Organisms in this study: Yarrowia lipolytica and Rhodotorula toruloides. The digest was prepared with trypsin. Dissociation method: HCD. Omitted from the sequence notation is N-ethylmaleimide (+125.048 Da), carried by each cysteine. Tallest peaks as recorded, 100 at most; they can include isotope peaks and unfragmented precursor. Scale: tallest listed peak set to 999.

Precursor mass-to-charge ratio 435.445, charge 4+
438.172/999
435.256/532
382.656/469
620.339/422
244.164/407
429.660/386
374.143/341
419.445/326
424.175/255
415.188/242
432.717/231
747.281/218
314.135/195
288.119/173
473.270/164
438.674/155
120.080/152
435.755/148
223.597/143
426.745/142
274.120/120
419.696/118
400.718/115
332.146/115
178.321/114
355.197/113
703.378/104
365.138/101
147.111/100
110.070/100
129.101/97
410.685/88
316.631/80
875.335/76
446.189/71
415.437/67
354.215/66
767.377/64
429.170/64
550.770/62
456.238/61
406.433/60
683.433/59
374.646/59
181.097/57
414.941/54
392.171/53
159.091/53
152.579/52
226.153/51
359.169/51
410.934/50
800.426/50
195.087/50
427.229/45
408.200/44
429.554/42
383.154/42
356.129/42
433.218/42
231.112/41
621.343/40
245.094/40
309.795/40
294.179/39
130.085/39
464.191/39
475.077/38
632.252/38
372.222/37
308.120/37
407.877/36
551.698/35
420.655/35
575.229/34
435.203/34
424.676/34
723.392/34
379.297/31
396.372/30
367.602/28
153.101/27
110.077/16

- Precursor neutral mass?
  1737.751 Da, obtained as 4 × (m/z − 1.00728).

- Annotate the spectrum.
  110.07 (imm H), 120.08 (imm F), 129.10 (y(1)-H2O), 130.09 (y(1)-NH3), 147.11 (y(1)), 195.09 (b(2)), 223.60 (b(4)++), 226.15 (y(2)-H2O), 244.16 (y(2)), 245.09 (PM(ox) internal), 288.12 (b(5)++), 308.12 (b(6)-NH3++), 314.14 (b(3)-H2O), 316.63 (b(6)++), 332.15 (b(3)), 354.22 (y(3)-H2O), 355.20 (y(3)-NH3), 365.14 (b(7)-H2O++), 372.22 (y(3)), 374.14 (b(7)++), 374.65 (b(7)++ iso1), 400.72 (y(7)-CH4SO++), 419.45 (p-CH4SO++++), 419.70 (p-CH4SO++++ iso1), 429.66 (b(8)-NH3++), 432.72 (y(7)++), 433.22 (y(7)++ iso1), 438.17 (b(8)++), 438.67 (b(8)++ iso1), 446.19 (b(4)), 456.24 (y(4)-NH3), 473.27 (y(4)), 551.70 (b(10)-NH3++), 575.23 (b(5)), 620.34 (y(5)), 621.34 (y(5) iso1), 632.25 (b(6)), 703.38 (y(6)-CH4SO), 747.28 (b(7)), 767.38 (y(6)), 800.43 (y(7)-CH4SO), 875.34 (b(8))

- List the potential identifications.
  {"HGHNEGDQPM(ox)FTQPK": "firm, 99%"}

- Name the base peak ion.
  The peak at m/z 438.172 comes from b(8)++, that is, the first 8 residues (HGHNEGDQ), charge 2+.

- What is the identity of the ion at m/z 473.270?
  m/z 473.270: y(4), the last 4 residues (TQPK), charge 1+.